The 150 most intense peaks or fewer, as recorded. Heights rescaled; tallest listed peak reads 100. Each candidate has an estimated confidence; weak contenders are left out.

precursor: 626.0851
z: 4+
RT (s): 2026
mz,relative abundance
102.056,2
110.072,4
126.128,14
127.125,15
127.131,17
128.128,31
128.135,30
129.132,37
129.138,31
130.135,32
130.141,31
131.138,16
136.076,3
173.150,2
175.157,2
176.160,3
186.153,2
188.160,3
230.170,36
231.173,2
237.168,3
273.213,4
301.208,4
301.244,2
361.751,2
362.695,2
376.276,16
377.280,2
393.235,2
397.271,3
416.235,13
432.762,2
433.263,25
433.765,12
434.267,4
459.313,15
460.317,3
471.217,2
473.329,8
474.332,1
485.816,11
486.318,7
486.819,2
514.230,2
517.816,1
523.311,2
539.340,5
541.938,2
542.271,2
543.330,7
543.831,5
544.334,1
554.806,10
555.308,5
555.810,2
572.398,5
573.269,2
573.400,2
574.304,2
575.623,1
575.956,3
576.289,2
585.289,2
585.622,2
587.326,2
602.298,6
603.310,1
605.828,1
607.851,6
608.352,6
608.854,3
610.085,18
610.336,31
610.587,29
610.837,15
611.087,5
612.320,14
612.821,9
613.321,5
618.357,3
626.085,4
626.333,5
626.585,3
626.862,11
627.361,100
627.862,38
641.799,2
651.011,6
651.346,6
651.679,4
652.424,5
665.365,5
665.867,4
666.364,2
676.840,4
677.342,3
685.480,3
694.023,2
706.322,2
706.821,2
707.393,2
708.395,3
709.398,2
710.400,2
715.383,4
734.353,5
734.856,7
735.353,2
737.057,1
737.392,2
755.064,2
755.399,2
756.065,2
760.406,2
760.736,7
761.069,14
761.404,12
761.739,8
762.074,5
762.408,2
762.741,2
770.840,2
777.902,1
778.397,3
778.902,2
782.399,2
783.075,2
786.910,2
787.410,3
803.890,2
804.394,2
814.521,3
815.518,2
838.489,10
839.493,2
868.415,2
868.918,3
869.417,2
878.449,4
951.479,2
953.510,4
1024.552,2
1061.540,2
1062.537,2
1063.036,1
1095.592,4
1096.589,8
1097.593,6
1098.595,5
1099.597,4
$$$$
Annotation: 376.28 y1, 523.31 y2, 517.82 y6++, 393.24 b1, 433.26 b3++, 554.81 b5++, 612.32 b6++, 676.84 b7++, 734.35 b8++, 541.94 b9+++, 459.31 y2-CH4SO, 572.40 y3-CH4SO, 685.48 y4-CH4SO, 814.52 y5-CH4SO, 485.82 y6-CH4SO++, 603.31 b6-H2O++, 803.89 b9-NH3++, 868.42 b10-NH3++, 610.09 p-CH4SO++++, 626.09 p++++, 102.06 Imm-E, 136.08 Imm-Y, 230.17 whole tag, 126.13 reporter ion, 127.13 reporter ion, 127.13 reporter ion, 128.13 reporter ion, 128.14 reporter ion, 129.13 reporter ion, 129.14 reporter ion, 130.14 reporter ion, 130.14 reporter ion, 131.14 reporter ion, 231.17 whole tag iso1, 377.28 y1 iso1, 433.77 b3++ iso1, 434.27 b3++ iso2, 460.32 y2-CH4SO iso1, 486.32 y6-CH4SO++ iso1, 486.82 y6-CH4SO++ iso2, 542.27 b9+++ iso1, 555.31 b5++ iso1, 555.81 b5++ iso2, 573.40 y3-CH4SO iso1, 610.34 p-CH4SO++++ iso1, 610.59 p-CH4SO++++ iso2, 610.84 p-CH4SO++++ iso3, 612.82 b6++ iso1, 613.32 b6++ iso2, 626.33 p++++ iso1, 626.59 p++++ iso2, 677.34 b7++ iso1, 734.86 b8++ iso1, 735.35 b8++ iso2, 804.39 b9-NH3++ iso1, 815.52 y5-CH4SO iso1, 868.92 b10-NH3++ iso1, 869.42 b10-NH3++ iso2
Candidate: (+229.16)-YK(+229.16)DQDDEDRELIM(+15.99)K(+229.16)
Certainty: very strong
Elemental formula: C99[13C]12H180N23[15N]3O36S
Precursor mass error: +1.0 ppm
Explained intensity: 57%
Bonds covered: 9 of 13
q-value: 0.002
Measured neutral mass: 2500.311 Da

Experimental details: In terms of species, the sample is from Mus musculus. Recorded for this sample: strain: C57BL/6 background; material: tibialis anterior muscle; health: mixed: healthy and Duchenne muscular dystrophy models; time: 16 weeks of age; multiplexed genotypes: wild type, mdx, mdx52 (3 mice each); fraction: IEF fraction 36. Cleavage enzyme: trypsin. Fragmentation: HCD; instrument: Q Exactive.